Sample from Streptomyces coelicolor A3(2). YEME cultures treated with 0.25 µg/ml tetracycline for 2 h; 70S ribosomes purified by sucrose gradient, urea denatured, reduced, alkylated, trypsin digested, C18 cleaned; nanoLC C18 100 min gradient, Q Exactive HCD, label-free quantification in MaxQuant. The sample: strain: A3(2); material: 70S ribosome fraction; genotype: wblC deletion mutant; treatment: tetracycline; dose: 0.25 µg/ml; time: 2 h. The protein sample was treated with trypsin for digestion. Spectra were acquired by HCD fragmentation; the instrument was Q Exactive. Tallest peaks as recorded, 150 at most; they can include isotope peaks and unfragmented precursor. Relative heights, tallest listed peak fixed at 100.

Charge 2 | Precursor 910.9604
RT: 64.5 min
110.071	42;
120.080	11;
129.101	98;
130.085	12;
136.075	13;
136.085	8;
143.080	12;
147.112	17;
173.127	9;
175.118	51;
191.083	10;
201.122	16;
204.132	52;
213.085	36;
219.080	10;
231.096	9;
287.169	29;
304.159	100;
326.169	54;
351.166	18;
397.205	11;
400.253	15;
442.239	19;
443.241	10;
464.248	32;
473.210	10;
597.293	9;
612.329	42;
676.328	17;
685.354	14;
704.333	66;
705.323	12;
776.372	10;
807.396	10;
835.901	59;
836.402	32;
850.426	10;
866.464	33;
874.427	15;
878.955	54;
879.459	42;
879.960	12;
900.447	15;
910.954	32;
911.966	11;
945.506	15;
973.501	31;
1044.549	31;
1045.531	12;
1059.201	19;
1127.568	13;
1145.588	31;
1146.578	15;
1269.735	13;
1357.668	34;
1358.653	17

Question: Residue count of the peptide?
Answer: It has 17 residues.

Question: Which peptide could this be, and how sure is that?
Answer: GRLDFDAVVATPDLM[Oxidation]GK
Estimated confidence: 99%

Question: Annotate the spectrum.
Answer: 147.112 (y1+), 204.132 (y2+), 351.166 (y3+), 464.248 (y4+), 676.328 (y6+), 442.239 (b4+), 704.333 (b6+), 874.427 (b8+), 973.501 (b9+), 1044.549 (b10+), 1145.588 (b11+), 1357.668 (b13+), 129.101 (y1-H2O+), 130.085 (y1-NH3+), 287.169 (y3-CH4SO+), 400.253 (y4-CH4SO+), 612.329 (y6-CH4SO+), 1127.568 (b11-H2O+), 945.506 (a9+), 878.955 (prec-CH4SO++), 910.954 (prec++), 326.169 (internal PDL), 120.080 (imm(F)), 443.241 (b4+ M+1), 879.459 (prec-CH4SO++ M+1), 879.960 (prec-CH4SO++ M+2)

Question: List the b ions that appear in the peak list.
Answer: b4, b6, b8, b9, b10, b11 and b13.

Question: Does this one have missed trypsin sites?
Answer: Missed sites: 1, after R2.